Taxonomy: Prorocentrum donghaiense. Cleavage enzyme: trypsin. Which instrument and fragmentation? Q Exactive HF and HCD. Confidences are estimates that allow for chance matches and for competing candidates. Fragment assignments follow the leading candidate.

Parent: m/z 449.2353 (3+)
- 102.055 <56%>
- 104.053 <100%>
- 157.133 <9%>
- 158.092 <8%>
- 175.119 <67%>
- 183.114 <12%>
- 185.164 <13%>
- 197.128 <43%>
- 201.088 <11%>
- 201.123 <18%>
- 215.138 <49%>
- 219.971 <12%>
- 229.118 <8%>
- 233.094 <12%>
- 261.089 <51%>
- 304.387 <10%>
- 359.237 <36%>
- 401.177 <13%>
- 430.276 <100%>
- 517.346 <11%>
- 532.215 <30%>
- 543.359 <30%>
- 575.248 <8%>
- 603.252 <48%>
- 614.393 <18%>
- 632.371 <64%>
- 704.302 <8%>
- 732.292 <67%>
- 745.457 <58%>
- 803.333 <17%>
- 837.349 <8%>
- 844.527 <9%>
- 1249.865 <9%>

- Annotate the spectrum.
  102.055 imm E; 104.053 imm M; 158.092 y(1)-NH3; 175.119 y(1); 201.088 b(3)++; 233.094 int(EM-CO); 261.089 int(EM); 359.237 y(3); 401.177 b(3); 430.276 y(4); 532.215 b(4); 543.359 y(5); 603.252 b(5); 614.393 y(6); 704.302 a(6); 732.292 b(6); 803.333 b(7)

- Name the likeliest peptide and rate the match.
  RDEMAEALAALR
Posterior probability: 99%
Other possibilities: none close

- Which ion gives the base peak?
  The ion y(4) accounts for m/z 430.276: the last 4 residues (AALR), charge 1+.

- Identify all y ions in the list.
  y1, y3, y4, y5 and y6.

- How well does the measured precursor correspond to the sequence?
  The m/z should be 449.2346 in theory, so the error is +1.5 ppm.